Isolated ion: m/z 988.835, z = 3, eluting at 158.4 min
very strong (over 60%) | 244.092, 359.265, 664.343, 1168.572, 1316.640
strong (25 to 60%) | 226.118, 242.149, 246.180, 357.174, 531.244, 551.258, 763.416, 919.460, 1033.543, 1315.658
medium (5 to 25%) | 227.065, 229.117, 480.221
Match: EVHNAIVSSLQDLATAFSSYEDEVLVK (highly likely, 90%)
Chemical formula: C131H206N32O46 | Monoisotopic mass: 2963.4764 Da | Cleavages seen: 9 of 26 | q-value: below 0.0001 | Observed mass: 2963.483 Da | Residues whose order the peaks leave open: E1-V2, H3-N4, S8-A16, S18-V24, V26-K27
Peak labels: 1168.572 y10+ | 359.265 y3+ | 664.343 b6+ | 244.092 int(QD) | 1315.658 y11+ | 551.258 b5+ | 919.460 b9-H2O+ | 1033.543 b10-NH3+ | 763.416 b7+ | 357.174 int(LQD) | 246.180 y2+ | 242.149 int(LQ) | 480.221 b4+ | 229.117 b2+

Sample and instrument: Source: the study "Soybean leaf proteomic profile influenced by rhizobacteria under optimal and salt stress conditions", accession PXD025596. Organism: Glycine max. Sample details: material: leaf; setting: growth chamber, vermiculite; time: 28 days after planting. Digestion enzyme: trypsin. For these measurements the instrument was Q Exactive HF.